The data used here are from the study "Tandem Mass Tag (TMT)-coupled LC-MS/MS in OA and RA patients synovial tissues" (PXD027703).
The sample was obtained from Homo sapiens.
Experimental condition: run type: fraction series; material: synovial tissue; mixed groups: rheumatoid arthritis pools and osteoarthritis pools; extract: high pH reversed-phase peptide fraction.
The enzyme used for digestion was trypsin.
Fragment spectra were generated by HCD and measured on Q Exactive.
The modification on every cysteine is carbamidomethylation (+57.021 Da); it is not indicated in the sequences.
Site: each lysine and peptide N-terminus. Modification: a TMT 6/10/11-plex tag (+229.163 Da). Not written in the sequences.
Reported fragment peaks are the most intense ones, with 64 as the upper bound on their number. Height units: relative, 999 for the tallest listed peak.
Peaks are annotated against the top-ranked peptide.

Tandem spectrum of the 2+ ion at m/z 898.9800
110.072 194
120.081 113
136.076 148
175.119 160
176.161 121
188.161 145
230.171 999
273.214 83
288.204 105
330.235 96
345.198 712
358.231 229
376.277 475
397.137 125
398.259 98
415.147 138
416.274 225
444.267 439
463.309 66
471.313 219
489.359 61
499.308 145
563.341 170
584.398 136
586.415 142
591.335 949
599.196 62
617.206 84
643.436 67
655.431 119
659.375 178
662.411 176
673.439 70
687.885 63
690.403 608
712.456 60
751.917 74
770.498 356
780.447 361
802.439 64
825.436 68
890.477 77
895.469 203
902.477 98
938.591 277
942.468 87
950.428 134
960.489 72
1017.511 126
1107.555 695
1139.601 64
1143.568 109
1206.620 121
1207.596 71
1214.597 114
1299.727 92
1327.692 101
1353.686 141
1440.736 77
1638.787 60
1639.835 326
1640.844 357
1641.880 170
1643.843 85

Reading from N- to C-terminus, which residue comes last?
F (phenylalanine).

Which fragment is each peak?
y4 780.447, y5 895.469, y7 1107.555, y8 1206.620, y9 1353.686, b1 345.198, b2 444.267, b3 591.335, b4 690.403, b6 902.477, b7 1017.511, b8 2+ 687.885, b9 2+ 751.917, a2 416.274, a3 563.341, a4 662.411, internal PDDKQE 942.468, immonium F 120.081, cleaved tag 230.171

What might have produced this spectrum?
DVFVPDDKQEF, firm

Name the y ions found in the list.
y4, y5, y7, y8 and y9.